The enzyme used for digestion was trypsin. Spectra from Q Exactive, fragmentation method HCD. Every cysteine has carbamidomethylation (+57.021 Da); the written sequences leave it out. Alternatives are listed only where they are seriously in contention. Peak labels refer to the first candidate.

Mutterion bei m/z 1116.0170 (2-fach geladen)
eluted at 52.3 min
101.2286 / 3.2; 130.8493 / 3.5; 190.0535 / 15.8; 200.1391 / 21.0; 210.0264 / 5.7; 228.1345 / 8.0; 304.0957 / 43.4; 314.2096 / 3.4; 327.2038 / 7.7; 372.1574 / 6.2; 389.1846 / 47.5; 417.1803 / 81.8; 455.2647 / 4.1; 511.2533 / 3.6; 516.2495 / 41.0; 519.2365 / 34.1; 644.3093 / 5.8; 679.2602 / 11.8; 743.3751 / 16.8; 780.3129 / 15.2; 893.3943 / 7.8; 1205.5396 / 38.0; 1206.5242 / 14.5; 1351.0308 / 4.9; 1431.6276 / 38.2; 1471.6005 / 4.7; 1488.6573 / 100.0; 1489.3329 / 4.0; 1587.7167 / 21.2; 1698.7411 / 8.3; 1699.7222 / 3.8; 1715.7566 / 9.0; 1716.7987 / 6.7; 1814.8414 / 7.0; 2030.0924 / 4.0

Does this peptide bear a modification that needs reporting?
Yes, modified as follows: acetylation on the N-terminus and oxidation on M1.

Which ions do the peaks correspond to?
519.24 y(4), 679.26 y(5), 780.31 y(6), 893.39 y(7), 1205.54 y(10), 1431.63 y(12), 1488.66 y(13), 1587.72 y(14), 1814.84 y(16), 190.05 b(1), 304.10 b(2), 417.18 b(3), 516.25 b(4), 644.31 b(5), 743.38 b(6), 1698.74 y(15)-NH3, 389.18 a(3), 200.14 internal-NI-CO, 228.13 internal-NI, 327.20 internal-NIV, 455.26 internal-NIVQ

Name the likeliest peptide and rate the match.
[+42.0106]-M[+15.9949]NIVQVGPEPSQITCPSCR, almost certain